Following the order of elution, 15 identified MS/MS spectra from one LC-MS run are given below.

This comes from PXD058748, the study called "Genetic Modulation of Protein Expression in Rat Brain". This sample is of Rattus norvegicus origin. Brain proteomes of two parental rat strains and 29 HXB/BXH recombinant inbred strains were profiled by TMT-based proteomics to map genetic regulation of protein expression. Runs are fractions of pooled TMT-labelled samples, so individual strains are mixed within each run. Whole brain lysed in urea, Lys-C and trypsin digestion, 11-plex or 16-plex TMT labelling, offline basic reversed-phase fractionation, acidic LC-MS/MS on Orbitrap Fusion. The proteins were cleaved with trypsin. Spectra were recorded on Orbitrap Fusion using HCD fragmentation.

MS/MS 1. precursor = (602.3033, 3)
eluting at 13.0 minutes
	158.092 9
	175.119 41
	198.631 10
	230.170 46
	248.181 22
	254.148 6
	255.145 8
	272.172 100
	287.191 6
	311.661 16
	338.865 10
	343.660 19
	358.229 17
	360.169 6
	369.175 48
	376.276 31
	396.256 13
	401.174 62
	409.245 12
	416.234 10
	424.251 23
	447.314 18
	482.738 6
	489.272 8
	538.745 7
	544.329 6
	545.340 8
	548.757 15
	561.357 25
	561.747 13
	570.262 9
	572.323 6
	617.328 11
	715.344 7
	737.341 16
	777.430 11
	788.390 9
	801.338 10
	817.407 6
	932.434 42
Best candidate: (tmt)-GHM(ox)DDLNSENAK(tmt)
Match probability: 0.99
Molecular formula: C68[13C]8H123N19[15N]2O27S | Order not shown by the fragments: M3-D4, L6-N7, S8-E9
Fragment matches:
	158.092 9 "unknown"
	175.119 41 "unknown"
	198.631 10 "unknown"
	230.170 46 "tag ion"
	248.181 22 "unknown"
	254.148 6 "unknown"
	255.145 8 "unknown"
	272.172 100 "unknown"
	287.191 6 "b1"
	311.661 16 "unknown"
	338.865 10 "unknown"
	343.660 19 "b4++"
	358.229 17 "unknown"
	360.169 6 "unknown"
	369.175 48 "unknown"
	376.276 31 "y1"
	396.256 13 "a2"
	401.174 62 "b5++"
	409.245 12 "unknown"
	416.234 10 "unknown"
	424.251 23 "b2"
	447.314 18 "y2"
	482.738 6 "unknown"
	489.272 8 "unknown"
	538.745 7 "unknown"
	544.329 6 "y3-NH3"
	545.340 8 "unknown"
	548.757 15 "unknown"
	561.357 25 "y3"
	561.747 13 "unknown"
	570.262 9 "unknown"
	572.323 6 "unknown"
	617.328 11 "unknown"
	715.344 7 "unknown"
	737.341 16 "b5-CH4SO"
	777.430 11 "y5"
	788.390 9 "unknown"
	801.338 10 "b5"
	817.407 6 "unknown"
	932.434 42 "unknown"

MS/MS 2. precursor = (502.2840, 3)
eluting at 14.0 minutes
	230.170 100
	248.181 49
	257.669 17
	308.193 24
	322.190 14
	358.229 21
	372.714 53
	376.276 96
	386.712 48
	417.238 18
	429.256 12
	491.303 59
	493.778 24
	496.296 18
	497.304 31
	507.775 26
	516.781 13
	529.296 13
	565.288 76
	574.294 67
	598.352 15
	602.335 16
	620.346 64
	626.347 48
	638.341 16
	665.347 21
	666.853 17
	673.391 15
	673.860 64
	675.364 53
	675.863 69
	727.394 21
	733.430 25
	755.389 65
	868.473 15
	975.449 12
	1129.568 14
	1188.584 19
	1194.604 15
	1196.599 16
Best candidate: (tmt)-QREELEDK(tmt)
Match probability: 0.99
Molecular formula: C58[13C]8H111N15[15N]2O22 | Order not shown by the fragments: none
Fragment matches:
	230.170 100 "tag ion"
	248.181 49 "unknown"
	257.669 17 "b2++"
	308.193 24 "unknown"
	322.190 14 "b3++"
	358.229 21 "b1"
	372.714 53 "unknown"
	376.276 96 "y1"
	386.712 48 "b4++"
	417.238 18 "unknown"
	429.256 12 "unknown"
	491.303 59 "y2"
	493.778 24 "unknown"
	496.296 18 "unknown"
	497.304 31 "b2-NH3"
	507.775 26 "b6++"
	516.781 13 "unknown"
	529.296 13 "unknown"
	565.288 76 "b7++"
	574.294 67 "unknown"
	598.352 15 "unknown"
	602.335 16 "y3-H2O"
	620.346 64 "y3"
	626.347 48 "b3-NH3"
	638.341 16 "unknown"
	665.347 21 "unknown"
	666.853 17 "unknown"
	673.391 15 "unknown"
	673.860 64 "unknown"
	675.364 53 "unknown"
	675.863 69 "unknown"
	727.394 21 "unknown"
	733.430 25 "y4"
	755.389 65 "b4-NH3"
	868.473 15 "b5-NH3"
	975.449 12 "unknown"
	1129.568 14 "b7"
	1188.584 19 "unknown"
	1194.604 15 "unknown"
	1196.599 16 "unknown"

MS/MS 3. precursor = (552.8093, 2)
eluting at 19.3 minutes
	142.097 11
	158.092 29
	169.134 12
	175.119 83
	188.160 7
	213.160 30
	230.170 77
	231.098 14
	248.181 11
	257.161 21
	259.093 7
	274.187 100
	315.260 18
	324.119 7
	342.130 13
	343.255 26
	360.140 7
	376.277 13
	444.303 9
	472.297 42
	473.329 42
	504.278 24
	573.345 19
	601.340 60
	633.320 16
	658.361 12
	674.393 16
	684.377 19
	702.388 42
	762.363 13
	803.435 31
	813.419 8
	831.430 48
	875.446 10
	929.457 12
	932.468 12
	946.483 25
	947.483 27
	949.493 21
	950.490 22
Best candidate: (tmt)-LEETEVR
Match probability: 0.99
Molecular formula: C44[13C]4H82N11[15N]O17 | Order not shown by the fragments: none
Fragment matches:
	142.097 11 "unknown"
	158.092 29 "y1-NH3"
	169.134 12 "unknown"
	175.119 83 "y1"
	188.160 7 "unknown"
	213.160 30 "unknown"
	230.170 77 "tag ion"
	231.098 14 "int(ET)"
	248.181 11 "unknown"
	257.161 21 "y2-NH3"
	259.093 7 "int(EE)"
	274.187 100 "y2"
	315.260 18 "a1"
	324.119 7 "unknown"
	342.130 13 "int(EET-H2O)"
	343.255 26 "b1"
	360.140 7 "int(EET)"
	376.277 13 "unknown"
	444.303 9 "a2"
	472.297 42 "b2"
	473.329 42 "unknown"
	504.278 24 "y4"
	573.345 19 "a3"
	601.340 60 "b3"
	633.320 16 "y5"
	658.361 12 "unknown"
	674.393 16 "a4"
	684.377 19 "b4-H2O"
	702.388 42 "b4"
	762.363 13 "y6"
	803.435 31 "a5"
	813.419 8 "b5-H2O"
	831.430 48 "b5"
	875.446 10 "unknown"
	929.457 12 "unknown"
	932.468 12 "unknown"
	946.483 25 "unknown"
	947.483 27 "unknown"
	949.493 21 "unknown"
	950.490 22 "unknown"

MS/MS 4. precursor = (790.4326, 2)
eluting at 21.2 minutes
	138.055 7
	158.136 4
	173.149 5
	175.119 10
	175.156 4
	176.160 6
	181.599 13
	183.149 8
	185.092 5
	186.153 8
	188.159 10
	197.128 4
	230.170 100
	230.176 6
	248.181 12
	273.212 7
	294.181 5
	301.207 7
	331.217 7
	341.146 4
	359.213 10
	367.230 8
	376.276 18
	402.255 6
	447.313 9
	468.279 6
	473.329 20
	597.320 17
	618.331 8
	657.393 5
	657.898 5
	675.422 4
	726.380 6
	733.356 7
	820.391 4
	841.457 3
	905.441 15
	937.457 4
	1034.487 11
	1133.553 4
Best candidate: (tmt)-ESGTSVDEVAK(tmt)
Match probability: 0.99
Molecular formula: C61[13C]8H116N14[15N]2O25 | Order not shown by the fragments: S2-D7
Fragment matches:
	138.055 7 "unknown"
	158.136 4 "unknown"
	173.149 5 "unknown"
	175.119 10 "unknown"
	175.156 4 "unknown"
	176.160 6 "unknown"
	181.599 13 "unknown"
	183.149 8 "unknown"
	185.092 5 "unknown"
	186.153 8 "unknown"
	188.159 10 "unknown"
	197.128 4 "unknown"
	230.170 100 "tag ion"
	230.176 6 "unknown"
	248.181 12 "unknown"
	273.212 7 "unknown"
	294.181 5 "unknown"
	301.207 7 "unknown"
	331.217 7 "a1"
	341.146 4 "unknown"
	359.213 10 "b1"
	367.230 8 "unknown"
	376.276 18 "y1"
	402.255 6 "unknown"
	447.313 9 "y2"
	468.279 6 "unknown"
	473.329 20 "unknown"
	597.320 17 "unknown"
	618.331 8 "unknown"
	657.393 5 "unknown"
	657.898 5 "unknown"
	675.422 4 "y4"
	726.380 6 "unknown"
	733.356 7 "unknown"
	820.391 4 "unknown"
	841.457 3 "unknown"
	905.441 15 "b7"
	937.457 4 "unknown"
	1034.487 11 "b8"
	1133.553 4 "b9"

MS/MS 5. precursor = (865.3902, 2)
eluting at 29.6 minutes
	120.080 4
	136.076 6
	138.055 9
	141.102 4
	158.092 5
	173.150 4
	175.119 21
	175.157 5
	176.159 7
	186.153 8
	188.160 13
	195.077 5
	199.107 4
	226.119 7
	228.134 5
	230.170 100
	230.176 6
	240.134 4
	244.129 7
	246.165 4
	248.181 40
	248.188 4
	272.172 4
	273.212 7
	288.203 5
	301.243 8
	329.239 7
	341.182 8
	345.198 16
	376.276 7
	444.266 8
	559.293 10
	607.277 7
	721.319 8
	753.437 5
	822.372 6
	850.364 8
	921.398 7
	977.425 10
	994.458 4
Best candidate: (tmt)-DMMNEAAPQDGPPQ
Match probability: 0.90
Molecular formula: C68[13C]4H113N18[15N]O26S2 | Order not shown by the fragments: A7-G11, P13-Q14
Fragment matches:
	120.080 4 "unknown"
	136.076 6 "unknown"
	138.055 9 "unknown"
	141.102 4 "unknown"
	158.092 5 "unknown"
	173.150 4 "unknown"
	175.119 21 "unknown"
	175.157 5 "unknown"
	176.159 7 "unknown"
	186.153 8 "unknown"
	188.160 13 "unknown"
	195.077 5 "unknown"
	199.107 4 "unknown"
	226.119 7 "y2-H2O"
	228.134 5 "unknown"
	230.170 100 "tag ion"
	230.176 6 "unknown"
	240.134 4 "unknown"
	244.129 7 "y2"
	246.165 4 "unknown"
	248.181 40 "unknown"
	248.188 4 "unknown"
	272.172 4 "unknown"
	273.212 7 "unknown"
	288.203 5 "unknown"
	301.243 8 "unknown"
	329.239 7 "unknown"
	341.182 8 "y3"
	345.198 16 "b1"
	376.276 7 "unknown"
	444.266 8 "unknown"
	559.293 10 "unknown"
	607.277 7 "b3"
	721.319 8 "b4"
	753.437 5 "unknown"
	822.372 6 "a5"
	850.364 8 "b5"
	921.398 7 "b6"
	977.425 10 "unknown"
	994.458 4 "unknown"

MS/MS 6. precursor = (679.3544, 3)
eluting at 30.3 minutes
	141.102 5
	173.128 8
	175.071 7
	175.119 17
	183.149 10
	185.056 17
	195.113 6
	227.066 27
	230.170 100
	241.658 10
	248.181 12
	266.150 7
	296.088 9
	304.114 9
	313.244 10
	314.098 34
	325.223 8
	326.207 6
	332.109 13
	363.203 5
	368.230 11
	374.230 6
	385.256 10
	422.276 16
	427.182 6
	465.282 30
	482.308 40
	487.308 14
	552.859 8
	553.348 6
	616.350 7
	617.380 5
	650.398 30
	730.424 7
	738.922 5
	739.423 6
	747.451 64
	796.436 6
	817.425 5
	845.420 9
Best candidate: (ac)-SDSLDNEEK(tmt)PPAPPLR
Match probability: 0.99
Molecular formula: C85[13C]4H143N22[15N]O31 | Order not shown by the fragments: S1-S3, N6-E7, P14-L15
Fragment matches:
	141.102 5 "unknown"
	173.128 8 "unknown"
	175.071 7 "unknown"
	175.119 17 "y1"
	183.149 10 "unknown"
	185.056 17 "unknown"
	195.113 6 "int(PP)"
	227.066 27 "b2-H2O"
	230.170 100 "tag ion"
	241.658 10 "y4++"
	248.181 12 "unknown"
	266.150 7 "int(PPA)"
	296.088 9 "unknown"
	304.114 9 "a3"
	313.244 10 "unknown"
	314.098 34 "b3-H2O"
	325.223 8 "unknown"
	326.207 6 "unknown"
	332.109 13 "b3"
	363.203 5 "int(PPAP)"
	368.230 11 "y3-NH3"
	374.230 6 "y7++"
	385.256 10 "y3"
	422.276 16 "unknown"
	427.182 6 "b4-H2O"
	465.282 30 "y4-NH3"
	482.308 40 "y4"
	487.308 14 "int(EK(tmt))"
	552.859 8 "y8++"
	553.348 6 "y5"
	616.350 7 "int(EEK(tmt))"
	617.380 5 "y9++"
	650.398 30 "y6"
	730.424 7 "y7-NH3"
	738.922 5 "y11++"
	739.423 6 "y11++ isotope"
	747.451 64 "y7"
	796.436 6 "y12++"
	817.425 5 "unknown"
	845.420 9 "unknown"

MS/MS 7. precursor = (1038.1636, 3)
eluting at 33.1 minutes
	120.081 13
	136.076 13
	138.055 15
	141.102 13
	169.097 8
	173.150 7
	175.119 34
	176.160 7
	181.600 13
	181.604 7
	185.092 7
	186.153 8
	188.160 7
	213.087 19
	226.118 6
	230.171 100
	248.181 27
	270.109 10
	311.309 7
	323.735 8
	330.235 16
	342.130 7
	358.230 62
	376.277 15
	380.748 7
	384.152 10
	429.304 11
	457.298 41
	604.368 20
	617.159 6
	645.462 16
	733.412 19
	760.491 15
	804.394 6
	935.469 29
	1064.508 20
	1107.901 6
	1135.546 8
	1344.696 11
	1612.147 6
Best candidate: (tmt)-QVFESDEAPDGNSYPDEQDDLK(tmt)R
Match probability: 0.99
Molecular formula: C127[13C]8H204N32[15N]2O50 | Order not shown by the fragments: S5-D6, P9-Y14, P15-D19, L21-K22
Fragment matches:
	120.081 13 "imm F"
	136.076 13 "imm Y"
	138.055 15 "unknown"
	141.102 13 "int(AP-CO)"
	169.097 8 "int(AP)"
	173.150 7 "unknown"
	175.119 34 "y1"
	176.160 7 "unknown"
	181.600 13 "unknown"
	181.604 7 "unknown"
	185.092 7 "int(PD-CO)"
	186.153 8 "unknown"
	188.160 7 "unknown"
	213.087 19 "int(PD)"
	226.118 6 "unknown"
	230.171 100 "tag ion"
	248.181 27 "unknown"
	270.109 10 "int(PDG)"
	311.309 7 "unknown"
	323.735 8 "unknown"
	330.235 16 "a1"
	342.130 7 "int(PDE)"
	358.230 62 "b1"
	376.277 15 "unknown"
	380.748 7 "y4++"
	384.152 10 "int(PDGN)"
	429.304 11 "a2"
	457.298 41 "b2"
	604.368 20 "b3"
	617.159 6 "unknown"
	645.462 16 "y3"
	733.412 19 "b4"
	760.491 15 "y4"
	804.394 6 "unknown"
	935.469 29 "b6"
	1064.508 20 "b7"
	1107.901 6 "unknown"
	1135.546 8 "b8"
	1344.696 11 "y9"
	1612.147 6 "unknown"

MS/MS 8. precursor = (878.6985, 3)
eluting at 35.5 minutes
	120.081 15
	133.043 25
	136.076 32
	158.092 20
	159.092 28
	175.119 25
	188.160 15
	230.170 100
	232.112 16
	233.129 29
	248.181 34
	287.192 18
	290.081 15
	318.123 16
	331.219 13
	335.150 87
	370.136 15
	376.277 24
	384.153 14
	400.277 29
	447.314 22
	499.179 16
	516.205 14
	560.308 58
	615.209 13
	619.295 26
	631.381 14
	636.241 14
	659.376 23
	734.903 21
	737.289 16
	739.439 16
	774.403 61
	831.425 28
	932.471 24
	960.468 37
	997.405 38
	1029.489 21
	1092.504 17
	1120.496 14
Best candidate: (tmt)-GLC(cam)VDGEC(cam)VC(cam)EEPYTGEDC(cam)R
Match probability: 0.99
Molecular formula: C102[13C]4H165N28[15N]O41S4 | Order not shown by the fragments: V9-E12, P13-Y14, G16-D18
Fragment matches:
	120.081 15 "unknown"
	133.043 25 "imm C(cam)"
	136.076 32 "imm Y"
	158.092 20 "y1-NH3"
	159.092 28 "unknown"
	175.119 25 "y1"
	188.160 15 "unknown"
	230.170 100 "tag ion"
	232.112 16 "unknown"
	233.129 29 "unknown"
	248.181 34 "unknown"
	287.192 18 "b1"
	290.081 15 "int(EC(cam))"
	318.123 16 "y2-NH3"
	331.219 13 "unknown"
	335.150 87 "y2"
	370.136 15 "unknown"
	376.277 24 "unknown"
	384.153 14 "unknown"
	400.277 29 "b2"
	447.314 22 "unknown"
	499.179 16 "unknown"
	516.205 14 "unknown"
	560.308 58 "b3"
	615.209 13 "unknown"
	619.295 26 "unknown"
	631.381 14 "a4"
	636.241 14 "y5"
	659.376 23 "b4"
	734.903 21 "unknown"
	737.289 16 "y6"
	739.439 16 "unknown"
	774.403 61 "b5"
	831.425 28 "b6"
	932.471 24 "a7"
	960.468 37 "b7"
	997.405 38 "y8"
	1029.489 21 "unknown"
	1092.504 17 "a8"
	1120.496 14 "b8"

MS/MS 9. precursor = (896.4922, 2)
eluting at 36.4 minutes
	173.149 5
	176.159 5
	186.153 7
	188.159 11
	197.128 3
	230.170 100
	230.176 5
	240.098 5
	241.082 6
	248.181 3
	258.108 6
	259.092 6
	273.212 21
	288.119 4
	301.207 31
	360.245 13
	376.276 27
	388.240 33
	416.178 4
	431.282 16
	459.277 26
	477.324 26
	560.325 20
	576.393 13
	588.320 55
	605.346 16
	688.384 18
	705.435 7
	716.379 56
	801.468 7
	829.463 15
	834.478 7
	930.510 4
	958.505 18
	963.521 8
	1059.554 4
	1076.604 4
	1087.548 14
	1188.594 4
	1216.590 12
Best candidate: (tmt)-ASAEQIEEEVTK(tmt)
Match probability: 0.99
Molecular formula: C71[13C]8H132N16[15N]2O28 | Order not shown by the fragments: none
Fragment matches:
	173.149 5 "unknown"
	176.159 5 "unknown"
	186.153 7 "unknown"
	188.159 11 "unknown"
	197.128 3 "unknown"
	230.170 100 "tag ion"
	230.176 5 "unknown"
	240.098 5 "int(EQ-H2O)"
	241.082 6 "int(EE-H2O)"
	248.181 3 "unknown"
	258.108 6 "int(EQ)"
	259.092 6 "int(EE)"
	273.212 21 "a1"
	288.119 4 "int(SAE)"
	301.207 31 "b1"
	360.245 13 "a2"
	376.276 27 "y1"
	388.240 33 "b2"
	416.178 4 "int(SAEQ)"
	431.282 16 "a3"
	459.277 26 "b3"
	477.324 26 "y2"
	560.325 20 "a4"
	576.393 13 "y3"
	588.320 55 "b4"
	605.346 16 "unknown"
	688.384 18 "a5"
	705.435 7 "y4"
	716.379 56 "b5"
	801.468 7 "a6"
	829.463 15 "b6"
	834.478 7 "y5"
	930.510 4 "a7"
	958.505 18 "b7"
	963.521 8 "y6"
	1059.554 4 "a8"
	1076.604 4 "y7"
	1087.548 14 "b8"
	1188.594 4 "a9"
	1216.590 12 "b9"

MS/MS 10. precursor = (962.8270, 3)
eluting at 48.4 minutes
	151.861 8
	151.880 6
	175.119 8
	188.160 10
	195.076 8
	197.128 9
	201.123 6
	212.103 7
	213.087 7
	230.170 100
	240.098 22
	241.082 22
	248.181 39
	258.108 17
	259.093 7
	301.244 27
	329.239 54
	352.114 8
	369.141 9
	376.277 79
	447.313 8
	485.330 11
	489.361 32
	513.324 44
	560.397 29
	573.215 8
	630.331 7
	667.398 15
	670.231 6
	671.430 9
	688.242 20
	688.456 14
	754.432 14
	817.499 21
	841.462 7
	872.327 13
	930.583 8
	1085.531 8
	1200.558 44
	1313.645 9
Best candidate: (tmt)-VPSPGSSEDDLQEEEQLEQAIK(tmt)
Match probability: 0.99
Molecular formula: C117[13C]8H202N28[15N]2O47 | Order not shown by the fragments: P2-S3, P4-G5, E8-D9, Q12-Q16
Fragment matches:
	151.861 8 "unknown"
	151.880 6 "unknown"
	175.119 8 "unknown"
	188.160 10 "unknown"
	195.076 8 "unknown"
	197.128 9 "unknown"
	201.123 6 "unknown"
	212.103 7 "unknown"
	213.087 7 "unknown"
	230.170 100 "tag ion"
	240.098 22 "int(QE-H2O)"
	241.082 22 "int(EE-H2O)"
	248.181 39 "unknown"
	258.108 17 "int(QE)"
	259.093 7 "int(EE)"
	301.244 27 "a1"
	329.239 54 "b1"
	352.114 8 "unknown"
	369.141 9 "unknown"
	376.277 79 "y1"
	447.313 8 "unknown"
	485.330 11 "a3"
	489.361 32 "y2"
	513.324 44 "b3"
	560.397 29 "y3"
	573.215 8 "int(PGSSED)"
	630.331 7 "unknown"
	667.398 15 "b5"
	670.231 6 "unknown"
	671.430 9 "y4-NH3"
	688.242 20 "unknown"
	688.456 14 "y4"
	754.432 14 "b6"
	817.499 21 "y5"
	841.462 7 "b7"
	872.327 13 "unknown"
	930.583 8 "y6"
	1085.531 8 "b9"
	1200.558 44 "b10"
	1313.645 9 "b11"

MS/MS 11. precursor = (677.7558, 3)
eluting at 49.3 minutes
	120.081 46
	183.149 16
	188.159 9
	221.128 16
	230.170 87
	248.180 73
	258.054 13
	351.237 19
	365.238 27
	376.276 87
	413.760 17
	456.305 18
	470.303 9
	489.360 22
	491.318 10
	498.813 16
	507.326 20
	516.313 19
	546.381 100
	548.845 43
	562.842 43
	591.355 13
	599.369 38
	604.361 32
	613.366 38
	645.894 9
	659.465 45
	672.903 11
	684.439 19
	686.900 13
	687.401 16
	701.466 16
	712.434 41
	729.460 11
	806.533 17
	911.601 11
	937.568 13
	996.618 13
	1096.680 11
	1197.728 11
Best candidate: (tmt)-FRPVPLGQTFLGIK(tmt)
Match probability: 0.99
Molecular formula: C92[13C]8H161N21[15N]2O21 | Order not shown by the fragments: F1-V4
Fragment matches:
	120.081 46 "imm F"
	183.149 16 "unknown"
	188.159 9 "unknown"
	221.128 16 "unknown"
	230.170 87 "tag ion"
	248.180 73 "unknown"
	258.054 13 "unknown"
	351.237 19 "unknown"
	365.238 27 "b4++"
	376.276 87 "y1"
	413.760 17 "b5++"
	456.305 18 "unknown"
	470.303 9 "b6++"
	489.360 22 "y2"
	491.318 10 "unknown"
	498.813 16 "b7++"
	507.326 20 "unknown"
	516.313 19 "b2-NH3"
	546.381 100 "y3"
	548.845 43 "unknown"
	562.842 43 "b8++"
	591.355 13 "unknown"
	599.369 38 "unknown"
	604.361 32 "b9-H2O++"
	613.366 38 "b9++"
	645.894 9 "unknown"
	659.465 45 "y4"
	672.903 11 "unknown"
	684.439 19 "unknown"
	686.900 13 "b10++"
	687.401 16 "b10++ isotope"
	701.466 16 "a4"
	712.434 41 "b4-NH3"
	729.460 11 "b4"
	806.533 17 "y5"
	911.601 11 "unknown"
	937.568 13 "unknown"
	996.618 13 "b7"
	1096.680 11 "unknown"
	1197.728 11 "unknown"

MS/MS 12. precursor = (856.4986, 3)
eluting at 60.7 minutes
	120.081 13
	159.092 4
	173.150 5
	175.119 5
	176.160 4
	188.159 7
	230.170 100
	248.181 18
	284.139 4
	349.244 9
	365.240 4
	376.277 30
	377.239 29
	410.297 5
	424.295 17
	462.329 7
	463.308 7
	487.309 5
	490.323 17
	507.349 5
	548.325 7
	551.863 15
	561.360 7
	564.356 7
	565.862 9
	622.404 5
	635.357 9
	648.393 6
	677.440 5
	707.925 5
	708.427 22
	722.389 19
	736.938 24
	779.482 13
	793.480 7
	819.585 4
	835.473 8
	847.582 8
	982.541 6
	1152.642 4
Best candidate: (tmt)-FLK(tmt)PWLGDGLFLSSGDK(tmt)
Match probability: 0.99
Molecular formula: C114[13C]12H194N23[15N]3O30 | Order not shown by the fragments: P4-W5, G7-D8, G15-D16
Fragment matches:
	120.081 13 "imm F"
	159.092 4 "imm W"
	173.150 5 "unknown"
	175.119 5 "unknown"
	176.160 4 "unknown"
	188.159 7 "unknown"
	230.170 100 "tag ion"
	248.181 18 "unknown"
	284.139 4 "int(PW)"
	349.244 9 "a1"
	365.240 4 "unknown"
	376.277 30 "y1"
	377.239 29 "b1"
	410.297 5 "unknown"
	424.295 17 "b3++"
	462.329 7 "a2"
	463.308 7 "unknown"
	487.309 5 "unknown"
	490.323 17 "b2"
	507.349 5 "unknown"
	548.325 7 "y3"
	551.863 15 "unknown"
	561.360 7 "unknown"
	564.356 7 "unknown"
	565.862 9 "b5++"
	622.404 5 "b6++"
	635.357 9 "y4"
	648.393 6 "unknown"
	677.440 5 "unknown"
	707.925 5 "unknown"
	708.427 22 "b8++"
	722.389 19 "y5"
	736.938 24 "b9++"
	779.482 13 "unknown"
	793.480 7 "b10++"
	819.585 4 "a3"
	835.473 8 "y6"
	847.582 8 "b3"
	982.541 6 "y7"
	1152.642 4 "y9"

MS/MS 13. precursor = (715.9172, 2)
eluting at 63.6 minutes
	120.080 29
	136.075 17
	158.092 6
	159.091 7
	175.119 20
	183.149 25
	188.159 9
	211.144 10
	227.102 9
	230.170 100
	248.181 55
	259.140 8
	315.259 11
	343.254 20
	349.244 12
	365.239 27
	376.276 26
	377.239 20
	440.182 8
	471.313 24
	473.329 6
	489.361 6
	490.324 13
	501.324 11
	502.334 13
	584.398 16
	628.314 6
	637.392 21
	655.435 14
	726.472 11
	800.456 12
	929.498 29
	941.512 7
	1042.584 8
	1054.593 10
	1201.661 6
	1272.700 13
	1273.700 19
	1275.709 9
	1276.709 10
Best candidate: (tmt)-FIFYELLTR
Match probability: 0.99
Molecular formula: C68[13C]4H108N13[15N]O16 | Order not shown by the fragments: L7-T8
Fragment matches:
	120.080 29 "imm F"
	136.075 17 "imm Y"
	158.092 6 "y1-NH3"
	159.091 7 "unknown"
	175.119 20 "y1"
	183.149 25 "unknown"
	188.159 9 "unknown"
	211.144 10 "unknown"
	227.102 9 "unknown"
	230.170 100 "tag ion"
	248.181 55 "unknown"
	259.140 8 "y2-NH3"
	315.259 11 "unknown"
	343.254 20 "unknown"
	349.244 12 "a1"
	365.239 27 "unknown"
	376.276 26 "unknown"
	377.239 20 "b1"
	440.182 8 "int(FYE)"
	471.313 24 "unknown"
	473.329 6 "unknown"
	489.361 6 "unknown"
	490.324 13 "b2"
	501.324 11 "unknown"
	502.334 13 "y4"
	584.398 16 "unknown"
	628.314 6 "unknown"
	637.392 21 "b3"
	655.435 14 "unknown"
	726.472 11 "unknown"
	800.456 12 "b4"
	929.498 29 "b5"
	941.512 7 "y7"
	1042.584 8 "b6"
	1054.593 10 "y8"
	1201.661 6 "unknown"
	1272.700 13 "unknown"
	1273.700 19 "unknown"
	1275.709 9 "unknown"
	1276.709 10 "unknown"

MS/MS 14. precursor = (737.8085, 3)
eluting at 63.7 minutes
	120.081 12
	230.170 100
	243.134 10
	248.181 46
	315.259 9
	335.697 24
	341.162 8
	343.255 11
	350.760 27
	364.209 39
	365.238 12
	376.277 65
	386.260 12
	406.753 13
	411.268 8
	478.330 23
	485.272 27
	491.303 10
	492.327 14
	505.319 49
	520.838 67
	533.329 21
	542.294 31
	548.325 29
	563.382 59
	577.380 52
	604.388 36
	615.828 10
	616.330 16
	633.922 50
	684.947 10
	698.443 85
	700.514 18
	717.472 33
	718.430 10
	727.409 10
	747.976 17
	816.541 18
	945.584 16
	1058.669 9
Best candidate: (tmt)-LK(tmt)PWGLLEVLVEK(tmt)
Match probability: 0.99
Molecular formula: C98[13C]12H182N19[15N]3O24 | Order not shown by the fragments: P3-W4
Fragment matches:
	120.081 12 "unknown"
	230.170 100 "tag ion"
	243.134 10 "int(LE)"
	248.181 46 "unknown"
	315.259 9 "a1"
	335.697 24 "unknown"
	341.162 8 "int(PWG)"
	343.255 11 "b1"
	350.760 27 "b2++"
	364.209 39 "unknown"
	365.238 12 "unknown"
	376.277 65 "y1"
	386.260 12 "unknown"
	406.753 13 "unknown"
	411.268 8 "unknown"
	478.330 23 "unknown"
	485.272 27 "unknown"
	491.303 10 "unknown"
	492.327 14 "b4++"
	505.319 49 "y2"
	520.838 67 "b5++"
	533.329 21 "unknown"
	542.294 31 "unknown"
	548.325 29 "unknown"
	563.382 59 "unknown"
	577.380 52 "b6++"
	604.388 36 "y3"
	615.828 10 "unknown"
	616.330 16 "unknown"
	633.922 50 "b7++"
	684.947 10 "unknown"
	698.443 85 "b8++"
	700.514 18 "b2"
	717.472 33 "y4"
	718.430 10 "unknown"
	727.409 10 "unknown"
	747.976 17 "b9++"
	816.541 18 "y5"
	945.584 16 "y6"
	1058.669 9 "y7"

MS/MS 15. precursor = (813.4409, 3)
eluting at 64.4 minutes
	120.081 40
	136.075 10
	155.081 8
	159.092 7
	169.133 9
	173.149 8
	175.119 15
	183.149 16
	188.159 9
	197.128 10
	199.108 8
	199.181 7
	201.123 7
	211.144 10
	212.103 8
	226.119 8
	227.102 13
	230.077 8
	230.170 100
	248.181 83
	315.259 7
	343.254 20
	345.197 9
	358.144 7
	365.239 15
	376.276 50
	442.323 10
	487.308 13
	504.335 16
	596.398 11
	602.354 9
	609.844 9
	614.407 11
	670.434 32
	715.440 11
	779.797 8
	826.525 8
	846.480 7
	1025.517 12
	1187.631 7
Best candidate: (tmt)-IVLDVGC(cam)GSGILSFFAAQAGAR
Match probability: 0.90
Molecular formula: C106[13C]4H177N28[15N]O31S | Order not shown by the fragments: L3-D4, V5-G6, C7-G10, S13-A21
Fragment matches:
	120.081 40 "imm F"
	136.075 10 "unknown"
	155.081 8 "unknown"
	159.092 7 "unknown"
	169.133 9 "unknown"
	173.149 8 "unknown"
	175.119 15 "y1"
	183.149 16 "unknown"
	188.159 9 "unknown"
	197.128 10 "unknown"
	199.108 8 "unknown"
	199.181 7 "unknown"
	201.123 7 "unknown"
	211.144 10 "unknown"
	212.103 8 "unknown"
	226.119 8 "unknown"
	227.102 13 "unknown"
	230.077 8 "unknown"
	230.170 100 "tag ion"
	248.181 83 "unknown"
	315.259 7 "a1"
	343.254 20 "b1"
	345.197 9 "unknown"
	358.144 7 "unknown"
	365.239 15 "unknown"
	376.276 50 "unknown"
	442.323 10 "b2"
	487.308 13 "unknown"
	504.335 16 "unknown"
	596.398 11 "unknown"
	602.354 9 "unknown"
	609.844 9 "unknown"
	614.407 11 "unknown"
	670.434 32 "b4"
	715.440 11 "unknown"
	779.797 8 "unknown"
	826.525 8 "b6"
	846.480 7 "unknown"
	1025.517 12 "y10"
	1187.631 7 "b10"